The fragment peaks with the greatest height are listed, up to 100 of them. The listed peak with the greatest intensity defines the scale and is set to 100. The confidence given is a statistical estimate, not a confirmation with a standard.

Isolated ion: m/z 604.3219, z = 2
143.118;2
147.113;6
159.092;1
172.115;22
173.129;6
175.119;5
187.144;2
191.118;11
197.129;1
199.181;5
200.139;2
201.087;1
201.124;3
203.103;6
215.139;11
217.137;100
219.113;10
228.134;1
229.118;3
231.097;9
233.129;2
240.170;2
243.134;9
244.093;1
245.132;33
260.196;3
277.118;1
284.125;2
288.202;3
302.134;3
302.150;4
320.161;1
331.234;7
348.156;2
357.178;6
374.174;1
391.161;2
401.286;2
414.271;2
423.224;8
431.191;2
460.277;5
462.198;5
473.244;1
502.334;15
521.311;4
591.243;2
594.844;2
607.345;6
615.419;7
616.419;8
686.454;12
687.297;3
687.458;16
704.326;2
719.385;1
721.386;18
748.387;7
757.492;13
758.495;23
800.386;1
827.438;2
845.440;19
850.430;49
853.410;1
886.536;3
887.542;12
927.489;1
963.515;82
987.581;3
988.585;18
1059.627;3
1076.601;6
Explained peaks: y1 = 147.113 | y2 = 260.196 | y3 = 331.234 | y4 = 460.277 | y5 = 607.345 | y6 = 721.386 | y7 = 850.430 | y8 = 963.515 | y9 = 1076.601 | b2 = 245.132 | a2 = 217.137 | int(EA) = 201.087 | int(IE-28) = 215.139 | int(IE) = 243.134 | int(EN) = 244.093 | int(FE) = 277.118 | int(FEA) = 348.156 | int(IEN) = 357.178 | int(ENF) = 391.161 | int(NFEA) = 462.198
Putative peptide: MIIENFEALK
Conf.: 0.99
Modifications: none
Formula: C55H90N12O16S
Monoisotopic mass: 1206.6318 Da
Bond coverage: 9 of 9
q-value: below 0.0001
Order not fixed by the main ion series: none

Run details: Derived from Mus musculus. The sample: material: RNA pull-down eluate from differentiated neuronal cell lysate; extract: desthiobiotinylated RNA affinity purification. The proteins underwent trypsin digestion. MS/MS acquired on Q Exactive HF. Charge deconvolution was applied to those fragments whose charge was readable.